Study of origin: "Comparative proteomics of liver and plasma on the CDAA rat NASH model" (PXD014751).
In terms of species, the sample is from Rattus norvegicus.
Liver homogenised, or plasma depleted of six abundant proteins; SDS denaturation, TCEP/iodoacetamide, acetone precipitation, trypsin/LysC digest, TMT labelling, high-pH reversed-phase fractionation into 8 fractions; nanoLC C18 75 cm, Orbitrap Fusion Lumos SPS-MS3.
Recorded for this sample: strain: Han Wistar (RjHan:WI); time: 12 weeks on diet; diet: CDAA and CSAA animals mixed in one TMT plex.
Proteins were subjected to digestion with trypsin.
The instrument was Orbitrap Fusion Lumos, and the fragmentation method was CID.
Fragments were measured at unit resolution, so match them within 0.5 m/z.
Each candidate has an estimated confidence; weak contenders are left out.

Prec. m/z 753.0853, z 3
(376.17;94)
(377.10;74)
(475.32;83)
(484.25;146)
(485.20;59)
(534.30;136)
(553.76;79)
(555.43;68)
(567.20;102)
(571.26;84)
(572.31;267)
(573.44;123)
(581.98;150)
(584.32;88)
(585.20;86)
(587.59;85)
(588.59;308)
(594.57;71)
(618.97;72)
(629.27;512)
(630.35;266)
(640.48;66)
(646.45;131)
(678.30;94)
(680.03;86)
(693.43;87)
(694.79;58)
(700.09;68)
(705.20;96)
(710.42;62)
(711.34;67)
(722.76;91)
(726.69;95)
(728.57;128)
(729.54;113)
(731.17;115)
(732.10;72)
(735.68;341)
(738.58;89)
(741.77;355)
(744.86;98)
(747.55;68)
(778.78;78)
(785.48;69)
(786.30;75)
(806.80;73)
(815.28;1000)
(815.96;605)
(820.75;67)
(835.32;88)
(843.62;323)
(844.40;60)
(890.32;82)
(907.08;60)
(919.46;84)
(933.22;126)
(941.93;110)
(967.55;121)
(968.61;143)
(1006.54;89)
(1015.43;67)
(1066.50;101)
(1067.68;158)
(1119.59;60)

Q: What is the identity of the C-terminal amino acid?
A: Lysine, written K.

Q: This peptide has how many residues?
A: Residues: 17.

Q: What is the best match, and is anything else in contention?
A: [+229.1629]-VLEDPAIVGDENFGPVK[+229.1629], very strong

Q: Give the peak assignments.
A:
* 376.17 = y1
* 475.32 = y2
* 571.26 = b3
* 572.31 = y3
* 573.44 = y3 iso1
* 629.27 = y4
* 630.35 = y4 iso1
* 741.77 = b12++
* 786.30 = y13++
* 815.28 = b13++
* 843.62 = b14++
* 890.32 = y6
* 941.93 = b16++
* 967.55 = b7
* 1066.50 = b8

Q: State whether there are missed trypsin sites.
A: None present.

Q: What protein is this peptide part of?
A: NAD kinase (Nadk, A0A8I6AFT7), residues 175 to 191.

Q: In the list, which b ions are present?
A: b3, b7, b8, b12, b13, b14 and b16.